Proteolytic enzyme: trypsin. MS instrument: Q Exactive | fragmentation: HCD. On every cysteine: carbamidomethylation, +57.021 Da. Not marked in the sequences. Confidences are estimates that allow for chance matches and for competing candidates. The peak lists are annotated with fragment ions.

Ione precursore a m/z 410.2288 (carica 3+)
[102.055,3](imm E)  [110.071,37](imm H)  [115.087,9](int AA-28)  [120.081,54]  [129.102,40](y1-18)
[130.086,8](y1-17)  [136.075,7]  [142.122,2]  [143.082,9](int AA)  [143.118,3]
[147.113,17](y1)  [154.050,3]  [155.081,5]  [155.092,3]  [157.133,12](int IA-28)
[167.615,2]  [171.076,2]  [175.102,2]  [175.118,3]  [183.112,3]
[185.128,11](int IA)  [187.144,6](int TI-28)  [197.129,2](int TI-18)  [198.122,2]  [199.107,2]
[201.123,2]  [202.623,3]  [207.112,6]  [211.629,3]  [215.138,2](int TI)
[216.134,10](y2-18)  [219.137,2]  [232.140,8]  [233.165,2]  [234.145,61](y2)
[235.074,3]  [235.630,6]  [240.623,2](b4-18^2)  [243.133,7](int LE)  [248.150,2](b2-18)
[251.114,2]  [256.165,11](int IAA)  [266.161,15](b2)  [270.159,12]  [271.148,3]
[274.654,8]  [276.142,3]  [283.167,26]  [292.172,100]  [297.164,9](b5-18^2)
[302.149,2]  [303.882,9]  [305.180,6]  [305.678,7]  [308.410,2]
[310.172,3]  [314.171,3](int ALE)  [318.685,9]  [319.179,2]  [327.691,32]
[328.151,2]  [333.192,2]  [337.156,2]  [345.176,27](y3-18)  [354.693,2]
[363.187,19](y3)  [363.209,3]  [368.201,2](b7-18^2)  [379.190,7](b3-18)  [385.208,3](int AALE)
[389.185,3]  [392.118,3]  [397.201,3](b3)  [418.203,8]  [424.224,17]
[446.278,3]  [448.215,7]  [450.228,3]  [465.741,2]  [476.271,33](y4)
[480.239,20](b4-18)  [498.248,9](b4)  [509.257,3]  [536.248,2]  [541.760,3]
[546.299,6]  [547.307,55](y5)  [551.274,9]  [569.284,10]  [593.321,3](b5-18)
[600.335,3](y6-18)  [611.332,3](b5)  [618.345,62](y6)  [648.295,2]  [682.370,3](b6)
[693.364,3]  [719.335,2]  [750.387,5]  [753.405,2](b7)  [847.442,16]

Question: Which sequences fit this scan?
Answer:
  HKMTIAALESK - high, 99%
Probably mixed in: FSM(+15.99)PGFKGEGR [z=3] - 175.118: y1, 232.140: y2, 418.203: y4, 546.299: y5, 693.364: y6, 750.387: y7, 847.442: y8